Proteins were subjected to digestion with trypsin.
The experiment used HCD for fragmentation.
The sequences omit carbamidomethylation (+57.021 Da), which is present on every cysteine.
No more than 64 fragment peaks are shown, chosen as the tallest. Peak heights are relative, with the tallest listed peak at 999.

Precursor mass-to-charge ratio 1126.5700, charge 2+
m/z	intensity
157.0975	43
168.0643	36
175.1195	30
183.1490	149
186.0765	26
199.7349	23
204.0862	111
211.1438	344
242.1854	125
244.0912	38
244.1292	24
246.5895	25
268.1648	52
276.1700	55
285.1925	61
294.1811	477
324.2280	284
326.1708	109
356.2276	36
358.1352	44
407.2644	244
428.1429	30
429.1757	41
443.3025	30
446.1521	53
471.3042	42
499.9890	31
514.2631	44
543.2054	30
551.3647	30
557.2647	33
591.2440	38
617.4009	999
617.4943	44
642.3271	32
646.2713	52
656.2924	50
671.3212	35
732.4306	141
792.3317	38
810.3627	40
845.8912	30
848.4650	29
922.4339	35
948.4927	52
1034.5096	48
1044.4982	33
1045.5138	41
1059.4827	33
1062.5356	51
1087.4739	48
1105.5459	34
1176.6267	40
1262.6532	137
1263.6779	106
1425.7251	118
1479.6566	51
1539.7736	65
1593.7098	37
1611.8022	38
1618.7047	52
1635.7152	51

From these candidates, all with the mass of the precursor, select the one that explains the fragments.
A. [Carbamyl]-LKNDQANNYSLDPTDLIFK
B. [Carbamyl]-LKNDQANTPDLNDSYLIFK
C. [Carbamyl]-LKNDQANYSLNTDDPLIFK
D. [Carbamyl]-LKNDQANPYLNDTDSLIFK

The peptide is [Carbamyl]-LKNDQANYSLNTDDPLIFK (C). Totals of matched b and y ions: 9 for A, 8 for B, 14 for C and 8 for D.

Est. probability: 0.90
Peak assignments:
mz,ion
157.0975,b1
183.1490,internal-PL-CO
211.1438,internal-PL
244.0912,internal-DQ
268.1648,b2-NH3
276.1700,y2-H2O
285.1925,b2
294.1811,y2
324.2280,internal-PLI
326.1708,internal-DPL
358.1352,internal-NDQ
407.2644,y3
429.1757,internal-NDQA
446.1521,internal-NTDD
514.2631,b4
617.4009,y5
642.3271,b5
732.4306,y6
810.3627,b7-NH3
948.4927,y8
1044.4982,b18-H2O^2+
1045.5138,y9-NH3
1059.4827,b9-H2O
1062.5356,y9
1262.6532,y11
1425.7251,y12
1539.7736,y13
1618.7047,b14-NH3
1635.7152,b14